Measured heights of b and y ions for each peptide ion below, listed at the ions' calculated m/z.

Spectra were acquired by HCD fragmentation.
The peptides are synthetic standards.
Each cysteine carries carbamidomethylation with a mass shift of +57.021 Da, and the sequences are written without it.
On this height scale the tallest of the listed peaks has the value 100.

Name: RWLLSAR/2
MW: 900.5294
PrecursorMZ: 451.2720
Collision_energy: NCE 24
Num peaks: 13
175.119 92 y1
246.156 5 y2
328.698 2 b5++
333.188 6 y3
343.188 5 b2
373.221 2 y6++
446.272 14 y4
456.272 17 b3
559.356 27 y5
569.356 32 b4
656.388 27 b5
727.425 72 b6
745.436 100 y6

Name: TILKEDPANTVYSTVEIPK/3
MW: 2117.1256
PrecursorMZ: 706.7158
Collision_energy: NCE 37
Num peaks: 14
147.113 37 y1
215.139 60 b2
244.166 100 y2
357.250 16 y3
542.288 20 b10++
568.814 8 y10++
585.361 11 y5
686.408 9 y6
700.388 36 b6
773.440 13 y7
868.477 29 b8
936.504 42 y8
982.520 11 b9
1083.568 8 b10

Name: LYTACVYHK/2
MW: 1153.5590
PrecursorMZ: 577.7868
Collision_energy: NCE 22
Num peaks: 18
147.113 8 y1
277.155 40 b2
284.172 7 y2
378.202 11 b3
389.189 1 y6++
439.713 34 y7++
447.235 7 y3
449.239 1 b4
521.245 25 y8++
546.303 4 y4
609.270 1 b5
706.334 15 y5
708.339 2 b6
777.371 22 y6
871.402 1 b7
878.419 100 y7
1008.461 8 b8
1041.482 8 y8

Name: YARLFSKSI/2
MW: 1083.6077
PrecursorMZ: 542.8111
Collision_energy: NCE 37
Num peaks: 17
132.102 34 y1
219.134 58 y2
235.108 10 b2
347.229 5 y3
369.700 2 b6++
391.209 35 b3
433.748 7 b7++
434.261 4 y4
477.264 67 b8++
504.293 19 b4
651.361 48 b5
694.413 7 y6
738.393 71 b6
850.515 4 y7
866.488 100 b7
921.552 4 y8
953.520 7 b8

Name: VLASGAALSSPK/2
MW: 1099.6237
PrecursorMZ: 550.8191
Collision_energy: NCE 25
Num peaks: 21
147.113 3 y1
213.160 65 b2
244.166 4 y2
284.197 17 b3
331.198 5 y3
371.229 5 b4
409.224 2 y9++
418.230 4 y4
428.250 1 b5
444.743 6 y10++
499.287 2 b6
501.285 6 y11++
531.314 3 y5
570.325 1 b7
602.351 7 y6
673.388 6 y7
683.409 2 b8
730.409 20 y8
817.441 35 y9
888.479 100 y10
1001.563 6 y11

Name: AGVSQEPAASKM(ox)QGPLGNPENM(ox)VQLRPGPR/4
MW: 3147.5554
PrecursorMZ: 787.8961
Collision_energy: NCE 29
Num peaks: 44
129.066 1 b2
175.119 1 y1
228.134 10 b3
272.172 1 y2
315.166 10 b4
426.246 2 y4
443.225 6 b5
461.783 1 y8++
470.582 2 y12+++
572.267 13 b6
592.322 4 y10++
597.649 5 y16+++
616.656 1 y17+++
651.311 1 b13++
669.320 1 b7
679.822 1 b14++
705.370 14 y12++
708.354 1 y19+++
740.357 2 b8
751.053 3 y20+++
762.391 5 y13++
780.063 7 y21+++
790.902 13 y14++
803.742 6 y22+++
811.394 3 b9
827.421 5 y23+++
847.444 3 y15++
859.772 100 y24+++
870.423 1 b18++
895.970 15 y16++
902.786 13 y25+++
924.481 21 y17++
940.797 5 b27+++
945.473 6 y26+++
974.483 15 y27+++
988.510 6 y18++
1026.513 2 y29+++
1026.521 2 b11
1062.028 8 y19++
1126.075 2 y20++
1169.591 4 y21++
1205.110 1 y22++
1289.155 1 y24++
1358.637 1 b14